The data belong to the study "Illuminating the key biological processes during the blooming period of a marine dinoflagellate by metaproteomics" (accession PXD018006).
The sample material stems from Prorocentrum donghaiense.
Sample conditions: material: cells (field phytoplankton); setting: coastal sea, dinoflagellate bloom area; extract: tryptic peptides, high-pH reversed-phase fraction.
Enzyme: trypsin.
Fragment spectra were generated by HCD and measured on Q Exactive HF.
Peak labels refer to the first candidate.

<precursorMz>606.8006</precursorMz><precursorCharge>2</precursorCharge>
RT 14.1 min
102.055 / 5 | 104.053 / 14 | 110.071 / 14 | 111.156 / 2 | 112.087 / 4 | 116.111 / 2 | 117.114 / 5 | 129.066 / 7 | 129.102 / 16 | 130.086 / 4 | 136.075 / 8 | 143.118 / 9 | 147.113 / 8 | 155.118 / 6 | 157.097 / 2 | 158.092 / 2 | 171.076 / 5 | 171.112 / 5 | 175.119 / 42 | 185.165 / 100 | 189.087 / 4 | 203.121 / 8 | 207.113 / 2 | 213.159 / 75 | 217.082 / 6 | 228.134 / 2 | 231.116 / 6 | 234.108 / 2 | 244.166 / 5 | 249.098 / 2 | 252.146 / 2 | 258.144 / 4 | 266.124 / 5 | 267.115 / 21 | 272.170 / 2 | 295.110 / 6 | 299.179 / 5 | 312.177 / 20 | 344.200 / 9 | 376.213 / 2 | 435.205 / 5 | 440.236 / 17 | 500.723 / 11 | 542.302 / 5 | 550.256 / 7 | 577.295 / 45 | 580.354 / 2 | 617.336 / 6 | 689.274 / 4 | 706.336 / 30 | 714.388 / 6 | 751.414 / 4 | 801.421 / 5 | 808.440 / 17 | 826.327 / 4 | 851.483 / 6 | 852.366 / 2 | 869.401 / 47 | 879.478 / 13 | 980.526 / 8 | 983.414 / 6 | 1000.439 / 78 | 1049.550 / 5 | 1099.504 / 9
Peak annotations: 102.06: imm(E) | 104.05: imm(M) | 110.07: imm(H) | 112.09: imm(R-NH3) | 136.08: imm(Y) | 158.09: y1-NH3 | 175.12: y1 | 185.17: a2 | 203.12: VM-CO internal | 213.16: b2 | 231.12: VM internal | 266.12: HQ internal | 267.12: MY-CO internal | 295.11: MY internal | 312.18: y2 | 344.20: b3 | 435.21: y6++ | 440.24: y3 | 500.72: y7++ | 550.26: y8++ | 577.30: y4 | 706.34: y5 | 852.37: y6-NH3 | 869.40: y6 | 983.41: y7-NH3 | 1000.44: y7 | 1099.50: y8
Proposed peptides:
  IVMYEHQHR [0.99]
Modified residues: none
Theoretical neutral mass: 1211.5870 Da
Precursor mass error: -0.3 ppm
Cleavages seen: 8 of 8
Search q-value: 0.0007
Observed mass: 1211.587 Da
Order not shown by the fragments: none